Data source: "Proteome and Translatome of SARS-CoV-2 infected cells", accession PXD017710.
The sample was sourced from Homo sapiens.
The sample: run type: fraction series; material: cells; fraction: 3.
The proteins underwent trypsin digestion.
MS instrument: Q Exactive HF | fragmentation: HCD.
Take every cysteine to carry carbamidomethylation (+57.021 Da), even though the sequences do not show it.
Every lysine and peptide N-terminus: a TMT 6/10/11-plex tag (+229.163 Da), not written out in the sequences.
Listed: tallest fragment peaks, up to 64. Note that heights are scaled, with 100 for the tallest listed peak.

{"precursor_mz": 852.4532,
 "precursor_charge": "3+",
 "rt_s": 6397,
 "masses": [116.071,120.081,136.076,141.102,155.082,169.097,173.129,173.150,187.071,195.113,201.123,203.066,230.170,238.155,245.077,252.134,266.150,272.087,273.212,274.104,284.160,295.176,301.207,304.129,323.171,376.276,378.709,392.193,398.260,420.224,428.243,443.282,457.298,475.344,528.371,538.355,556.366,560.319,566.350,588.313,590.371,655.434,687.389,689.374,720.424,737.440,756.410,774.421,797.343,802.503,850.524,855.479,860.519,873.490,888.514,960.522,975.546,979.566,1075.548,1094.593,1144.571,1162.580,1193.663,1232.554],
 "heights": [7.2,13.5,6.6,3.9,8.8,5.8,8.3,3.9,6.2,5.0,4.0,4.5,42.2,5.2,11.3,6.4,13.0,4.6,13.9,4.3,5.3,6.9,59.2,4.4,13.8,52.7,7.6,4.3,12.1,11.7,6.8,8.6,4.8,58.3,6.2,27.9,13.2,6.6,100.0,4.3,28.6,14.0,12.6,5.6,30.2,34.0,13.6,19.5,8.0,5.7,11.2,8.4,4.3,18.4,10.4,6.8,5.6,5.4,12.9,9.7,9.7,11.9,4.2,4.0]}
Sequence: APPAPGPASGGSGEVDELFDVK, probability 0.99
Mods: only the fixed ones
Molecular formula: C108[13C]8H181N25[15N]2O37
Precursor mass error: +2.2 ppm
Source protein: Coatomer subunit epsilon (COPE, O14579)
Protein's organism: Homo sapiens
Observed mass: 2554.338 Da
Residues whose order the peaks leave open: P3-A4, P5-G6, P7-A8, G10-E14
Identified fragments:
mz,ion
566.35,b4
301.21,b1
475.34,y2
376.28,y1
230.17,cleaved tag
737.44,y4
720.42,b6
590.37,y3
538.36,a4
273.21,a1
323.17,PAPG internal
120.08,F immonium
266.15,PPA internal
398.26,b2
420.22,PPAPG internal
245.08,DE internal
850.52,y5
888.51,b8
1094.59,y7
155.08,PG internal
252.13,PGP internal
187.07,GE internal
169.10,PA internal
975.55,b9
979.57,y6
195.11,PP internal
860.52,a8
274.10,SGE internal
1193.66,y8
141.10,PA-28 internal
Likely also present: VNIVFNYDMPEDSDTYLHR (3+), giving b2 443.28, b3 556.37, b4 655.43, y5 689.37, b5 802.50, y10 1232.55